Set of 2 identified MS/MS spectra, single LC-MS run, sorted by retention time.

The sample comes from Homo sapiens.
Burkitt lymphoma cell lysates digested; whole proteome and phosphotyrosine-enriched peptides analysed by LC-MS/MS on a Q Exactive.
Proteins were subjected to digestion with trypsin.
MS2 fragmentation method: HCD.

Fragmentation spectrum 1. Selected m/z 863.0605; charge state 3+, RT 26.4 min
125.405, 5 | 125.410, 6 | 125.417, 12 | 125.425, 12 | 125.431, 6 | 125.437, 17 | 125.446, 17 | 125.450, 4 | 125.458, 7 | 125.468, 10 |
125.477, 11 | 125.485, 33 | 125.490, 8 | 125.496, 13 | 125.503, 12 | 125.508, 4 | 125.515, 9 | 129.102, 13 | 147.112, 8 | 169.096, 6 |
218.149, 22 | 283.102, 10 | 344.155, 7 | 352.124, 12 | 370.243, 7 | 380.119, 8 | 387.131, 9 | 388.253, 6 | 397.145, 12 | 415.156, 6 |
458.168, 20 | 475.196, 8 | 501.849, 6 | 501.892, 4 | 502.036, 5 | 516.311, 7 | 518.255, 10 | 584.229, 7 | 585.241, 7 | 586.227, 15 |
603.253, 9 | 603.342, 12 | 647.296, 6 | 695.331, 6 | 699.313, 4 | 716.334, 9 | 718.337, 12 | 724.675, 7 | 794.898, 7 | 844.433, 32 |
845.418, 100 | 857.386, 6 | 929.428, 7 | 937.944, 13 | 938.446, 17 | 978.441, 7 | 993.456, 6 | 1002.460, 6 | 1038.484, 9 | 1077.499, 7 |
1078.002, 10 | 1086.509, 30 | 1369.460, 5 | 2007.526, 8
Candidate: EGNNPAENGDAKTDQAQKAEGAGDAK at M+1 (confidence 90%)
PTMs: none | Theoretical neutral mass: 2585.1590 Da | Matched intensity: 29% | Backbone bonds with an ion: 10 of 25
Fragment matches: 147.112 y1, 218.149 y2, 518.255 y6, 647.296 y7, 718.337 y8, 695.331 y14++, 794.898 y16++, 937.944 y19++, 1002.460 y20++, 1086.509 y22++, 415.156 b4, 129.102 y1-H2O, 929.428 y19-NH3++, 993.456 y20-H2O++, 1077.499 y22-H2O++, 1078.002 y22-NH3++, 283.102 b3-H2O, 397.145 b4-H2O, 584.229 PAENGD internal, 938.446 y19++ M+1

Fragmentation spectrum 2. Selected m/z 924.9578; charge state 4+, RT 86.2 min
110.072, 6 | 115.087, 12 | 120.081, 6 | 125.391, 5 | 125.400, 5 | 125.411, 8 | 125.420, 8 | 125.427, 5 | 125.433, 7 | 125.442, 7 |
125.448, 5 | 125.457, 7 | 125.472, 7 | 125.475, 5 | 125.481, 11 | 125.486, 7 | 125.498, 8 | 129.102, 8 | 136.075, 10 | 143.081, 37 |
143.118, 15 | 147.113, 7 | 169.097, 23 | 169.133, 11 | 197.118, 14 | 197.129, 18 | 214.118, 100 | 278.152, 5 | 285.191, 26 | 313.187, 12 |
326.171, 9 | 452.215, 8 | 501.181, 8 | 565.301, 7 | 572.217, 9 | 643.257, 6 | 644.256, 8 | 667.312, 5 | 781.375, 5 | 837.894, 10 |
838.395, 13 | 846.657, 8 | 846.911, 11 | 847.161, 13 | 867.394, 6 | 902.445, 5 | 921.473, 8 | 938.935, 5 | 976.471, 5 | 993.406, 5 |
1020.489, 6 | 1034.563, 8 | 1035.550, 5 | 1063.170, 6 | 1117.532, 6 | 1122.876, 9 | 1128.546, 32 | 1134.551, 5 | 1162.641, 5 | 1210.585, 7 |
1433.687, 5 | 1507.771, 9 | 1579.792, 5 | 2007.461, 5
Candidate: AAAVPVEFQEHHLSEVQNMASEEKLEQVLSSMK at M+1 (confidence 90%)
PTMs: none | Theoretical neutral mass: 3694.7971 Da | Matched intensity: 53% | Backbone bonds with an ion: 13 of 32
Fragment matches: 147.113 y1, 278.152 y2, 452.215 y4, 565.301 y5, 921.473 y8, 1034.563 y9, 1162.641 y10, 1507.771 y13, 976.471 y17++, 1063.170 y27+++, 1128.546 y29+++, 143.081 b2, 214.118 b3, 313.187 b4, 129.102 y1-H2O, 846.911 y15-NH3++, 115.087 a2, 285.191 a4, 169.133 VP-CO internal, 197.129 VP internal, 326.171 PVE internal, 110.072 imm H, 120.081 imm F